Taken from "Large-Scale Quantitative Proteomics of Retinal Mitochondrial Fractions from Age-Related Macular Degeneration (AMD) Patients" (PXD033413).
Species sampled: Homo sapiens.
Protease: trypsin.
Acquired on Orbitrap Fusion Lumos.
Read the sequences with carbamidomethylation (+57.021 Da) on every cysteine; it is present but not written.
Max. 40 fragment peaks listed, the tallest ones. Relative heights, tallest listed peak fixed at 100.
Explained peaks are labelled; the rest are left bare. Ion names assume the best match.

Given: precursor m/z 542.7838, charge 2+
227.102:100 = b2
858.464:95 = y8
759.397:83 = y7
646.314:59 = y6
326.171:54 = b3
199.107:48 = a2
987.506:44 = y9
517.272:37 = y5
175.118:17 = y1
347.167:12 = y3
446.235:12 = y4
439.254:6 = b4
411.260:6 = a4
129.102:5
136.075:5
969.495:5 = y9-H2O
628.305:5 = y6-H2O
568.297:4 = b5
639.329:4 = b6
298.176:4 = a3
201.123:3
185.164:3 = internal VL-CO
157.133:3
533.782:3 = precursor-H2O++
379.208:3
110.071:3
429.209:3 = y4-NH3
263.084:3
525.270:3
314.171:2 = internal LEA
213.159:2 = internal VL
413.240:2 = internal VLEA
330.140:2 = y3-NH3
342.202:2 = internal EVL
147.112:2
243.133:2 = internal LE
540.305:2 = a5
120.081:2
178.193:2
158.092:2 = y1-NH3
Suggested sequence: PEVLEAVGDR, 0.99
Elemental formula: C46H77N13O17
Mass error: -2.8 ppm
Explained intensity: 95%
Cleavages seen: 8 of 9
Source protein: Pre-B-cell leukemia transcription factor-interacting protein 1 (PBXIP1, Q96AQ6)
Position in protein: 236-245
Species: Homo sapiens
Residues the ladder does not order: G8-D9